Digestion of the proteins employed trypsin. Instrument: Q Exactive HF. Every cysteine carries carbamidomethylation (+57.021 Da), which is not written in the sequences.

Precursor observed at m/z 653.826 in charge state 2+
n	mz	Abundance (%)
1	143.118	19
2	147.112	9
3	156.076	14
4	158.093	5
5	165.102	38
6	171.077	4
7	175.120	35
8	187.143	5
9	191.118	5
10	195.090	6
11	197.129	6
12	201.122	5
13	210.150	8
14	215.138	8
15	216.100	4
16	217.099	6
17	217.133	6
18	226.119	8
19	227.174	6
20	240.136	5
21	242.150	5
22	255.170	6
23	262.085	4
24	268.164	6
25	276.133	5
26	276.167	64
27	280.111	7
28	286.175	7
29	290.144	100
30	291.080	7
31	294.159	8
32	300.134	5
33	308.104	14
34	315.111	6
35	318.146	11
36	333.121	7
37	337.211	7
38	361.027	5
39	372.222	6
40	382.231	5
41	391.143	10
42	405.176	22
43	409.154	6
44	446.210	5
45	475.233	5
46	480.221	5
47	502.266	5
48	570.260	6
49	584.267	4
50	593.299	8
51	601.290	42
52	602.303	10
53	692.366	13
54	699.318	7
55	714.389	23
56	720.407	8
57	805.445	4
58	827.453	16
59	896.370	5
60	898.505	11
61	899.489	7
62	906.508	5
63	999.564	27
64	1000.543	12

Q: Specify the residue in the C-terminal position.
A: R (arginine).

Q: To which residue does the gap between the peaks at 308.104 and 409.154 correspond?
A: Observed 101.050, residue mass 101.048, matched to threonine (T).

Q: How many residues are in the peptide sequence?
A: It has 11 residues.

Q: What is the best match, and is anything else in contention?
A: FCTALLPVN(deam)DR [firm]

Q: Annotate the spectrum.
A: [(290.144, "y2"), (601.290, "y5"), (175.120, "y1"), (999.564, "y9"), (714.389, "y6"), (405.176, "y3"), (827.453, "y7"), (308.104, "b2"), (898.505, "y8"), (391.143, "b3-H2O"), (286.175, "internal TAL"), (280.111, "a2"), (409.154, "b3"), (197.129, "internal PV"), (227.174, "internal LL"), (158.093, "y1-NH3"), (446.210, "internal CTAL"), (262.085, "internal CT"), (584.267, "y5-NH3")]